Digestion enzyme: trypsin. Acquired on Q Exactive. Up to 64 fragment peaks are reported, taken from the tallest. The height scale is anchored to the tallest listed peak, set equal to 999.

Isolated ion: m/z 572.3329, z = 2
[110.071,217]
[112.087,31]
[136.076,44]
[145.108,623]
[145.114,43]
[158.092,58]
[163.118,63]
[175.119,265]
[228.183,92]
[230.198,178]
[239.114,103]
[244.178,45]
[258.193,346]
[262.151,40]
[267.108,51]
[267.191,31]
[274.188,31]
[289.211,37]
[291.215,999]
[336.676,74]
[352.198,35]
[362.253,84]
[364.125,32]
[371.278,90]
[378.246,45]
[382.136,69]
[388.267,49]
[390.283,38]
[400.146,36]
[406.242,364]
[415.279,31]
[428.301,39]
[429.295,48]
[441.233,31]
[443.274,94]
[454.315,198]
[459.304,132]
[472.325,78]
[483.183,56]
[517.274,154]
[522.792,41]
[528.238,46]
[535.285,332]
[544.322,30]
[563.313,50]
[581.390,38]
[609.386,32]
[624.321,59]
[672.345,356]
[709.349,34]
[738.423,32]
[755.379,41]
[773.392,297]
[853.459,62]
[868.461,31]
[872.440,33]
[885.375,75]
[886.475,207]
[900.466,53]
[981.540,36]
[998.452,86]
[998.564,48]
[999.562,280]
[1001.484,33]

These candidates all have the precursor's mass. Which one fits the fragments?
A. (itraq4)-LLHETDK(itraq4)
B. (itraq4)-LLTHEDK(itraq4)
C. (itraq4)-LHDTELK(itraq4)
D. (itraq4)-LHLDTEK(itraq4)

B; (itraq4)-LLTHEDK(itraq4).

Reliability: very high
Explained peaks: 291.215 y1, 406.242 y2, 535.285 y3, 672.345 y4, 336.676 y4++, 773.392 y5, 886.475 y6, 258.193 b1, 371.278 b2, 472.325 b3, 609.386 b4, 738.423 b5, 853.459 b6, 274.188 y1-NH3, 517.274 y3-H2O, 755.379 y5-H2O, 868.461 y6-H2O, 454.315 b3-H2O, 230.198 a1, 581.390 a4, 239.114 internal-TH, 267.108 internal-HE, 352.198 internal-LTH, 364.125 internal-HED-H2O, 382.136 internal-HED, 483.183 internal-THED, 110.071 Imm-H, 145.108 cleaved tag